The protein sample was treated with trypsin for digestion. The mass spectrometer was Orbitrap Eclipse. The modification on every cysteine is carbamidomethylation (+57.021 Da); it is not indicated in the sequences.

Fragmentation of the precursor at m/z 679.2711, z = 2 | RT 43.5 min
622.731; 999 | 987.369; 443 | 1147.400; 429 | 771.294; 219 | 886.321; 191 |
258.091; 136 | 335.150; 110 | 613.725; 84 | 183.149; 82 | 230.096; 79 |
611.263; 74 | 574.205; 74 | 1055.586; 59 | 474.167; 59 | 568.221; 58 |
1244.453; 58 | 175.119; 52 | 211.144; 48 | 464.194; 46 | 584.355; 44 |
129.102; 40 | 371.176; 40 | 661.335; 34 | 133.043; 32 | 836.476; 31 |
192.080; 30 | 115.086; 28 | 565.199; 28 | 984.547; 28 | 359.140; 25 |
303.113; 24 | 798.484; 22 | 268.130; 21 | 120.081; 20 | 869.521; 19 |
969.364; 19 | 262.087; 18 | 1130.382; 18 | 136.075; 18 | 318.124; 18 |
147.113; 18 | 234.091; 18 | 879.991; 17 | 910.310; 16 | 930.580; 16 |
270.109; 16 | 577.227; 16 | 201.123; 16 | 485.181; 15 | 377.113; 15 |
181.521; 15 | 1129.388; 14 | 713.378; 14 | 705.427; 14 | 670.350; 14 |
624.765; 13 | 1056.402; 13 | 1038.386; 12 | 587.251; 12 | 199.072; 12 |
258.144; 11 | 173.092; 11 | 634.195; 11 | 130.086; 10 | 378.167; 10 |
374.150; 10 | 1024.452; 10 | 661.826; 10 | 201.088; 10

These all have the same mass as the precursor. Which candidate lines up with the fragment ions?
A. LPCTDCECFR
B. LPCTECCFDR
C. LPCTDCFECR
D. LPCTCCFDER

Answer: C

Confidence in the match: 99%
Peak identities:
mz,ion
622.731,y9²⁺
987.369,y7
1147.400,y8
771.294,y5
886.321,y6
258.091,int. PC
335.150,y2
613.725,y9-H2O²⁺
183.149,a2
230.096,int. PC-CO
611.263,y4
574.205,y8²⁺
474.167,int. PCTD
1244.453,y9
175.119,y1
211.144,b2
464.194,y3
371.176,b3
133.043,immonium C(cam)
565.199,y8-H2O²⁺
359.140,int. PCT
120.081,immonium F
969.364,y7-H2O
262.087,int. CT
1130.382,y8-NH3
318.124,y2-NH3
234.091,int. CT-CO
485.181,y7-H2O²⁺
377.113,int. CTD
1129.388,y8-H2O
587.251,b5
634.195,int. PCTDC